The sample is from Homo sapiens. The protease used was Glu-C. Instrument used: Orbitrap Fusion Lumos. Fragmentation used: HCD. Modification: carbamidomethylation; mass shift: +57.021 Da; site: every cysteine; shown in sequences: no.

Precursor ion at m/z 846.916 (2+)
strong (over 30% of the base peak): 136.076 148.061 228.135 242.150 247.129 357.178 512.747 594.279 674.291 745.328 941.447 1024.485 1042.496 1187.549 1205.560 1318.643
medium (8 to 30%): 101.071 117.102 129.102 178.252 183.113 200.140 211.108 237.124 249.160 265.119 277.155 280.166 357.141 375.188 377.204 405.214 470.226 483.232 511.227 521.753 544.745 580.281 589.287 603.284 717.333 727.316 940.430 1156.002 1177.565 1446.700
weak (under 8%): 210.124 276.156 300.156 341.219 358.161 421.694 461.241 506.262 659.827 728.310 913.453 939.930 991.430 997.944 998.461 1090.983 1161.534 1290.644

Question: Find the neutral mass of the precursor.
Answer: It is 1691.817 Da, since (m/z − 1.00728) × 2 gives that value.

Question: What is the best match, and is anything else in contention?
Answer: TTNGHYAPVTYIQVE (prob. 99%)

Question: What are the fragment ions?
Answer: 148.061: y1; 247.129: y2; 375.188: y3; 511.227: b5; 674.291: b6; 745.328: b7; 421.694: b8++; 941.447: b9; 1042.496: b10; 521.753: b10++; 1205.560: b11; 603.284: b11++; 1318.643: b12; 659.827: b12++; 1446.700: b13; 357.178: y3-H2O; 358.161: y3-NH3; 357.141: b4-NH3; 727.316: b7-H2O; 1024.485: b10-H2O; 512.747: b10-H2O++; 1187.549: b11-H2O; 594.279: b11-H2O++; 483.232: a5; 717.333: a7; 913.453: a9; 1177.565: a11; 1290.644: a12; 200.140: internal-QV-CO; 228.135: internal-QV; 237.124: internal-TY-CO; 242.150: internal-IQ; 249.160: internal-YI-CO; 265.119: internal-TY; 277.155: internal-YI; 341.219: internal-IQV; 405.214: internal-YIQ; 461.241: internal-PVTY; 506.262: internal-TYIQ; 101.071: imm(Q); 136.076: imm(Y)

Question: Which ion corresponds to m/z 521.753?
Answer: The peak at m/z 521.753 comes from b10++, that is, the first 10 residues (TTNGHYAPVT), charge 2+.

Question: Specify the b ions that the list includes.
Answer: b5, b6, b7, b8, b9, b10, b11, b12 and b13.

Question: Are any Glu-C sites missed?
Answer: No, none.

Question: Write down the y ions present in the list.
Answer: y1, y2 and y3.